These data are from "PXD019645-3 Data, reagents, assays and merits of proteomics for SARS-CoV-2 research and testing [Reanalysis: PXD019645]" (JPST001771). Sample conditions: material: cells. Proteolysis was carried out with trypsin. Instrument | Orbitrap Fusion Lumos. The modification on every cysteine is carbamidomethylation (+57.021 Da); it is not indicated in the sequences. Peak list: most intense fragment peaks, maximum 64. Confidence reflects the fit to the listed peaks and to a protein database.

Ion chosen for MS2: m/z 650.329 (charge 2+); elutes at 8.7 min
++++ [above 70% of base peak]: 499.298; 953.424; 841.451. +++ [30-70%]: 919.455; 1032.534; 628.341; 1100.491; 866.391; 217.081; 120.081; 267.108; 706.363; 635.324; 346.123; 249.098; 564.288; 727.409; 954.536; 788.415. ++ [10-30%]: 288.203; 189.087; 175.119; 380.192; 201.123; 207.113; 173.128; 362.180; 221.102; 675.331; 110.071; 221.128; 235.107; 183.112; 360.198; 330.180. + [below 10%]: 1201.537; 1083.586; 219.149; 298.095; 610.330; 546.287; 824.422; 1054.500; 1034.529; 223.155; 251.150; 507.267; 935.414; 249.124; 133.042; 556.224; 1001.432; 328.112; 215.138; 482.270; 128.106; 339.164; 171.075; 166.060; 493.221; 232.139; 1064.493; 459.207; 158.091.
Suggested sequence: SEELNVEPGLGR - confident
Intensity explained: 34%
Backbone bonds with an ion: 8 of 11
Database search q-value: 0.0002
Identified fragments: y5+ 499.298 | y8+ 841.451 | y6+ 628.341 | b2+ 217.081 | b3+ 346.123 | y7+ 727.409 | y9+ 954.536 | a2+ 189.087 | y1+ 175.119 | y10+ 1083.586 | y6-H2O+ 610.330 | y8-NH3+ 824.422 | b5-NH3+ 556.224 | b3-H2O+ 328.112 | y5-NH3+ 482.270 | y2+ 232.139 | b4+ 459.207 | y1-NH3+ 158.091